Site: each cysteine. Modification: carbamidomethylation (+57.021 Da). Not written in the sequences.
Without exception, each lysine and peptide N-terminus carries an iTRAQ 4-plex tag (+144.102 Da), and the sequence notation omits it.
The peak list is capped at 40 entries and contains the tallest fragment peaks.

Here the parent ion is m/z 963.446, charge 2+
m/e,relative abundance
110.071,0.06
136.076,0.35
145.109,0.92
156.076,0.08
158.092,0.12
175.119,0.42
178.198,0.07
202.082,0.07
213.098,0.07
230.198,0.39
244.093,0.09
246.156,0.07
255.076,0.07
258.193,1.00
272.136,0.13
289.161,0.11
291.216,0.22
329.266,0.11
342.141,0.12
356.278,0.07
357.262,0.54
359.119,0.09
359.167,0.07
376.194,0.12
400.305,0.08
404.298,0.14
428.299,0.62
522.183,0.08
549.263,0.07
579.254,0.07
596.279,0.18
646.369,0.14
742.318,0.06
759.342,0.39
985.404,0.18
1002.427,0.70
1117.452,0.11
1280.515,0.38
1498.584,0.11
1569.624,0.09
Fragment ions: 136.076 Imm-Y; 145.109 cleaved tag; 158.092 y1-NH3; 175.119 y1; 202.082 internal SN; 230.198 a1; 244.093 internal NE; 258.193 b1; 272.136 y2-NH3; 289.161 y2; 329.266 a2; 357.262 b2; 359.119 internal DNE; 359.167 y3-NH3; 376.194 y3; 400.305 a3; 428.299 b3; 522.183 internal YDNE; 579.254 y5-NH3; 596.279 y5; 646.369 b4; 742.318 y6-NH3; 759.342 y6; 985.404 y8-NH3; 1002.427 y8; 1117.452 y9; 1280.515 y10; 1498.584 y11; 1569.624 y12
Best candidate: LVAW(diox)YDNEYGYSNR
Estimated confidence: probable, 90%
Other contenders: none found
Modified residues: dioxidation on W4 | Chemical formula: C84[13C]3H120N21[15N]O28 | Monoisotopic mass: 1924.8713 Da | Matched intensity: 88% | Backbone bonds with an ion: 11 of 13 | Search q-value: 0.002 | Source protein: Glyceraldehyde-3-phosphate dehydrogenase, testis-specific (Gapdhs, Q64467) | Protein's organism: Mus musculus | Stretches of unproven order: N7-E8, G10-Y11

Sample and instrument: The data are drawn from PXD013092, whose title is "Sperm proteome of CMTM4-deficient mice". This sample is of Mus musculus origin. Digestion enzyme: trypsin. The mass spectrometer used for acquisition was Q Exactive.